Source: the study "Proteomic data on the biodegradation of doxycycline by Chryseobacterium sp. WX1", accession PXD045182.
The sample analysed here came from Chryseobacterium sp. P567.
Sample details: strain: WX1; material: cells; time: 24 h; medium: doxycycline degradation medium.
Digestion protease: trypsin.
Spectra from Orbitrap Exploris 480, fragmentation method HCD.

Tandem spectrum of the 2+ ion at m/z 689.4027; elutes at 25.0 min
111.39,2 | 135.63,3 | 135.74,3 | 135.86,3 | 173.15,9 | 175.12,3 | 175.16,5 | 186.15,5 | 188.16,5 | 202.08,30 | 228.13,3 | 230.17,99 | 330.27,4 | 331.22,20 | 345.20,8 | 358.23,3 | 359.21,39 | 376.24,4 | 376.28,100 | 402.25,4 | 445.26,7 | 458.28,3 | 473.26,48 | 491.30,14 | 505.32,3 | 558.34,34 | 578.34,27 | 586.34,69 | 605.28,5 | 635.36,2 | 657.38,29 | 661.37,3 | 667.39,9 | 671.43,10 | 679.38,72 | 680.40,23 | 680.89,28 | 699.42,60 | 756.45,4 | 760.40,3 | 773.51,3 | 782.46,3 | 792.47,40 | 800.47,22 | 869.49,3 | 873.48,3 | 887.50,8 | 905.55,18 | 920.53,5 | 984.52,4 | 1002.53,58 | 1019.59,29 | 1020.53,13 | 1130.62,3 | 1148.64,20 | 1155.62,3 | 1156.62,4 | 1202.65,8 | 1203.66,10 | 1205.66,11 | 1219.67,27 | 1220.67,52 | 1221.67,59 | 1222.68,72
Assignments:
  376.28 y1
  230.17 tag ion
  679.38 y4
  586.34 b3
  699.42 b4
  1002.53 b7
  473.26 b2
  792.47 y5
  359.21 b1
  558.34 a3
  1019.59 y7
  680.89 parent-17(2+)
  578.34 y3
  680.40 parent-18(2+)
  800.47 b5
  331.22 a1
  905.55 y6
  491.30 y2
  671.43 a4
  887.50 b6
  445.26 a2
  984.52 b7-18
  228.13 internal NL
  869.49 b6-18
  782.46 b5-18
  661.37 y4-18
Peptide: [+229.1629]-ENLITSDK[+229.1629] (prob. 0.99)
Chemical formula: C54[13C]8H106N12[15N]2O20
Calculated mass: 1376.7917 Da
Share of listed intensity explained: 66%
Source protein: Inosine-5'-monophosphate dehydrogenase (guaB, A0A5R9PSR5)
Residues: 159-166
Order not fixed by the main ion series: none